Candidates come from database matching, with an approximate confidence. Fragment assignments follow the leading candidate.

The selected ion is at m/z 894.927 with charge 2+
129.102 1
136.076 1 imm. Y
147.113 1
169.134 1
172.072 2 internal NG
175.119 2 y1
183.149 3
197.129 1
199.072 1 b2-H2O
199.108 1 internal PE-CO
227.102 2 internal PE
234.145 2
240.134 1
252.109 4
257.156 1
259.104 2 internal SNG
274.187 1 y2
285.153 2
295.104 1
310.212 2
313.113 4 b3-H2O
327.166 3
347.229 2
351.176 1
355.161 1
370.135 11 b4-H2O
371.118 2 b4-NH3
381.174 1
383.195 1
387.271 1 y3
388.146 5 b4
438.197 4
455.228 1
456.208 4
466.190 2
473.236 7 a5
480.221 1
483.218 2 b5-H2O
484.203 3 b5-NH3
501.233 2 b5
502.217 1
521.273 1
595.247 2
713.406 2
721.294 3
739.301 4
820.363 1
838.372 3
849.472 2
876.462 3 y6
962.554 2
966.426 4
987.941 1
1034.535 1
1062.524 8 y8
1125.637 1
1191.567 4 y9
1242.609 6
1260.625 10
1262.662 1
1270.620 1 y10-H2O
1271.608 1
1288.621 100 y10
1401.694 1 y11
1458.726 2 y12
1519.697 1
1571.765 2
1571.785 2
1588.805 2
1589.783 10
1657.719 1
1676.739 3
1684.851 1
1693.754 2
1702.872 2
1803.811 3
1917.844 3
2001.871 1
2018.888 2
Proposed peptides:
#1 ESNGLPEGT[Formyl]YYYIVR [very likely]
Modified residues: formylation on T9; Formula: C81H117N19O27; Calculated monoisotopic mass: 1787.8366 Da; Matched intensity: 57%; Bonds covered: 9 of 14; Species: Flavobacterium johnsoniae; Order not fixed by the main ion series: E1-N3, G8-T9

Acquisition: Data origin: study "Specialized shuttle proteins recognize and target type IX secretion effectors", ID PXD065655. The sample originates from Flavobacterium johnsoniae. Recorded for this sample: strain: CJ1827 (streptomycin-resistant derivative of ATCC 17061); material: cell lysate; medium: Casitone Yeast Extract (CYE); extract: anti-GFP co-immunoprecipitation after DSSO cross-linking. Digest: trypsin. MS used: Q Exactive Plus. Fragment m/z values are singly charged equivalents where a charge could be assigned, and as recorded otherwise.